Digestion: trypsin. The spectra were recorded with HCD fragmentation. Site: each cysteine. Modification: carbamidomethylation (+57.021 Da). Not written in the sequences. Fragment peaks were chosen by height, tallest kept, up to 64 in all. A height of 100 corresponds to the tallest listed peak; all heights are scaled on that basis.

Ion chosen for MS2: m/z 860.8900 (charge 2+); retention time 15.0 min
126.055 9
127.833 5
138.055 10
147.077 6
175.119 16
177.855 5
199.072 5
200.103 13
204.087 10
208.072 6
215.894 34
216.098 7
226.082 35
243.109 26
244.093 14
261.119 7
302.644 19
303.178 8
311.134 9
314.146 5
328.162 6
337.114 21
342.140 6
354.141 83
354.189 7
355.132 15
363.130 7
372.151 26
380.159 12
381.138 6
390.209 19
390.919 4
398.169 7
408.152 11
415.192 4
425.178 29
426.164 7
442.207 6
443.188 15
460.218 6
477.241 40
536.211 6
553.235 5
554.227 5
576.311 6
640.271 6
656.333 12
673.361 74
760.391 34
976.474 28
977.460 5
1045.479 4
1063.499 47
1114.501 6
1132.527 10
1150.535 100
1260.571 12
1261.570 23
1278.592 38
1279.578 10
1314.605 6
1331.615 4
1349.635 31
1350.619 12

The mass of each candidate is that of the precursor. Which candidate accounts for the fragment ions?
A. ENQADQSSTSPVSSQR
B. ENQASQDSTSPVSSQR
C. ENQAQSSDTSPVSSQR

C
Matched b and y ion counts: 12 for A, 13 for B and 15 for C.

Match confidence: secure, 99%
Matched peaks: 175.119 is y1; 200.103 is int. QA; 216.098 is a2; 226.082 is b2-H2O; 243.109 is int. NQ; 244.093 is b2; 303.178 is y2; 314.146 is int. NQA; 328.162 is int. QAQ; 354.141 is b3-H2O; 372.151 is b3; 390.209 is y3; 415.192 is a4; 425.178 is b4-H2O; 426.164 is b4-NH3; 442.207 is int. NQAQ; 443.188 is b4; 460.218 is y4-NH3; 477.241 is y4; 553.235 is b5-H2O; 554.227 is b5-NH3; 576.311 is y5; 640.271 is b6-H2O; 656.333 is y6-NH3; 673.361 is y6; 760.391 is y7; 976.474 is y9; 1045.479 is y10-H2O; 1063.499 is y10; 1132.527 is y11-H2O; 1150.535 is y11; 1260.571 is y12-H2O; 1261.570 is y12-NH3; 1278.592 is y12; 1331.615 is y13-H2O; 1349.635 is y13